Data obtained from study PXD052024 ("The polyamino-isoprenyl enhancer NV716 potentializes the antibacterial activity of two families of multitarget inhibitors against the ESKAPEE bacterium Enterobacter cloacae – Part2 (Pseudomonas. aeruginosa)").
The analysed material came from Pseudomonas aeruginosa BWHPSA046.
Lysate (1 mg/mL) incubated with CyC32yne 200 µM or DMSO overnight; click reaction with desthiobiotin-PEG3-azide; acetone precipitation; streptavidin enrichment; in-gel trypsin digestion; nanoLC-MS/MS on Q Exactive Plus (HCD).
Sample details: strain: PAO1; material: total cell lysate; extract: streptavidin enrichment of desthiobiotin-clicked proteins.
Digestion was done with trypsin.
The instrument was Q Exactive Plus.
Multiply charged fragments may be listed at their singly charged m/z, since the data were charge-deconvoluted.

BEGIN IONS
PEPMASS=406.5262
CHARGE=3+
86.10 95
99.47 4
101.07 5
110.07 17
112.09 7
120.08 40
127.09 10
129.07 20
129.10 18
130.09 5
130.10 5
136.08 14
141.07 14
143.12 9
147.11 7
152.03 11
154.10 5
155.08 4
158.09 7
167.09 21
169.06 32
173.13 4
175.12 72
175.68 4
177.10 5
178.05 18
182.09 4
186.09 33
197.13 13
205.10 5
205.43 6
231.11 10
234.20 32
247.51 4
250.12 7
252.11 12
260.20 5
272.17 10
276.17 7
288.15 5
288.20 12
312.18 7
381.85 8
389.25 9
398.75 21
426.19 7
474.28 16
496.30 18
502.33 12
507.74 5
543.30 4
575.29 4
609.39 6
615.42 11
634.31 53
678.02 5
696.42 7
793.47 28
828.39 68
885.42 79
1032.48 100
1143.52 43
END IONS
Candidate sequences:
* GQFGH[+57.0215]C[+57.0215]WIR (0.90)
Elemental formula: C54H76N18O13S; Calculated monoisotopic mass: 1216.5560 Da; Mass error: +0.6 ppm; Backbone bonds with an ion: 7 of 8; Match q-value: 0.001; Observed mass: 1216.557 Da; Residues whose order the peaks leave open: G1-Q2
Identified fragments:
86.10  imm L/I
101.07  imm Q
110.07  imm H
112.09  imm R-NH3
120.08  imm F
158.09  a2
169.06  b2-NH3
175.12  y1
177.10  internal FG-CO
186.09  b2
205.10  internal FG
252.11  internal GH[+57.0215]
288.20  y2
474.28  y3
634.31  y4
828.39  y5
885.42  y6
1032.48  y7
1143.52  y8-NH3